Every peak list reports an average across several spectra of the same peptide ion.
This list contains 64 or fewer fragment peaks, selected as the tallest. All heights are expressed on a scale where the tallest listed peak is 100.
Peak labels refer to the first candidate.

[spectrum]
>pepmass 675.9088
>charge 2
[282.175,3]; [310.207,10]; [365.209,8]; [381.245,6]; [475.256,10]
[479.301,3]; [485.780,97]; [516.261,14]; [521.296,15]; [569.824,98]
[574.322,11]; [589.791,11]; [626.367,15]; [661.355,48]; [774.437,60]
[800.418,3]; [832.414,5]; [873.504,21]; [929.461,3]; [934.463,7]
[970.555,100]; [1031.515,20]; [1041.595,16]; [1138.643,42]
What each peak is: 475.256 y4 | 574.322 y5 | 661.355 y6 | 774.437 y7 | 873.504 y8 | 970.555 y9 | 485.780 y9²⁺ | 1041.595 y10 | 521.296 y10²⁺ | 1138.643 y11 | 569.824 y11²⁺ | 626.367 y12²⁺ | 310.207 b3 | 381.245 b4 | 282.175 int. LPA | 365.209 int. PAPV
Top hit: VLPAPVLSVQATR - 0.99
Mods: none
Molecular formula: C61H107N17O17
Residues the ladder does not order: Q10-R13

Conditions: The sample analysed here came from Zea mays. Method used for fragmentation: CID.